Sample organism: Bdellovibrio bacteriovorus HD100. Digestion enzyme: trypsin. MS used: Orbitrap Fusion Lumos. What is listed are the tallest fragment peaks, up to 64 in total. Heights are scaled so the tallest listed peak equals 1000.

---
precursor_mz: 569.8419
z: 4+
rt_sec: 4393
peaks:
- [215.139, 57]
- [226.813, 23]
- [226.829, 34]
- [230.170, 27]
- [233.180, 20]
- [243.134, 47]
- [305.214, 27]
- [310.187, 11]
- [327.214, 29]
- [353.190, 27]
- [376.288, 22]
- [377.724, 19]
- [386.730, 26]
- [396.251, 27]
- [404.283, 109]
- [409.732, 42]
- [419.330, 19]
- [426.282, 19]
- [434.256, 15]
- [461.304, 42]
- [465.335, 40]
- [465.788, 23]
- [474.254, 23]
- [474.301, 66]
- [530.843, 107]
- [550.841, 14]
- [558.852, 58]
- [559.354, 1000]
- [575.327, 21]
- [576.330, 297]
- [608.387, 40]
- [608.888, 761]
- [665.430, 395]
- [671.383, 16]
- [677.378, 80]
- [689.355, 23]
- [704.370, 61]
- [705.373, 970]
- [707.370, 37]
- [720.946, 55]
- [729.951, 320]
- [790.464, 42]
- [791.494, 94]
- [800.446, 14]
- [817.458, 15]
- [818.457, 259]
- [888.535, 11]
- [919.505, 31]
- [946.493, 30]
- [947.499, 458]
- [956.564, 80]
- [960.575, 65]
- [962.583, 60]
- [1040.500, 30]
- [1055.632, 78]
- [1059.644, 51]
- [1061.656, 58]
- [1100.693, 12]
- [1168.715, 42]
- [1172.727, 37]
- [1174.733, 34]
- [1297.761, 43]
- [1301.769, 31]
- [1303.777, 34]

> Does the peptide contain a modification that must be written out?
Yes - a TMTpro tag on the N-terminus and a TMTpro tag on K15.

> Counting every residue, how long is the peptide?
Peptide length = 15 residues.

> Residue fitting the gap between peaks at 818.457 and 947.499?
Gap: 129.042 | Match: glutamate (E) | Residue mass: 129.043

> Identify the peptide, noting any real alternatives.
[TMTpro]-VGDEIEIIGIRPTQK[TMTpro]
Confidence: 99%

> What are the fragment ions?
608.888: y8 2+ | 665.430: y9 2+ | 729.951: y10 2+ | 404.283: b1 | 461.304: b2 | 576.330: b3 | 705.373: b4 | 818.457: b5 | 947.499: b6 | 720.946: y10-H2O 2+ | 800.446: b5-H2O | 376.288: a1 | 677.378: a4 | 790.464: a5 | 919.505: a6 | 215.139: int EI-CO | 243.134: int EI | 327.214: int GIR | 305.214: intact tag

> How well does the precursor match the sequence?
m/z (calc) = 569.8422; error = -0.5 ppm.

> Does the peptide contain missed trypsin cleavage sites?
Missed cleavages: none.

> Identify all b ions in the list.
b1, b2, b3, b4, b5 and b6.

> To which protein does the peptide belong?
Elongation factor Tu (tuf, A0A150WGC6), residues 241 to 255.